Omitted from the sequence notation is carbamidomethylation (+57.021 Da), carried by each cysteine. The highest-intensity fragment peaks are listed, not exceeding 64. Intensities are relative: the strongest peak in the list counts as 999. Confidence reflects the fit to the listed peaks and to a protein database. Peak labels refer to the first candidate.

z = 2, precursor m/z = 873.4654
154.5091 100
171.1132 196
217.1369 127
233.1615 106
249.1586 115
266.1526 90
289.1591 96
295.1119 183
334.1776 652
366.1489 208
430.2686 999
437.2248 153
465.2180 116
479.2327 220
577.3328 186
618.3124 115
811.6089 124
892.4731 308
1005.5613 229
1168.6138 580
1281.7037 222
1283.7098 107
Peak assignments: 171.1132 = b2, 295.1119 = internal YM, 334.1776 = b3, 366.1489 = internal AYM, 430.2686 = y4, 437.2248 = a4, 465.2180 = b4, 479.2327 = internal AYMI, 577.3328 = y5, 892.4731 = y8, 1005.5613 = y9, 1168.6138 = y10, 1281.7037 = y11
Match: VAYMIYLDSLFPSVK [0.99]
Mods: none; Molecular formula: C84H128N16O22S; Calculated monoisotopic mass: 1744.9110 Da; Precursor error: +3.0 ppm; Explained intensity: 81%; Cleavages seen: 8 of 14; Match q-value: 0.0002; Precursor neutral mass: 1744.916 Da

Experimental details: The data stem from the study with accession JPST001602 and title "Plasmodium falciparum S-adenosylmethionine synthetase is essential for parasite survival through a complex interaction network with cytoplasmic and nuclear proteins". Conditions of this sample: organism: Plasmodium falciparum; strain: NF54; extract: streptavidin pull-down of biotinylated proteins; method: nanoLC-MS/MS Orbitrap Exploris 480 DDA positive mode. Digestion of the proteins employed trypsin. Spectra were acquired by HCD fragmentation.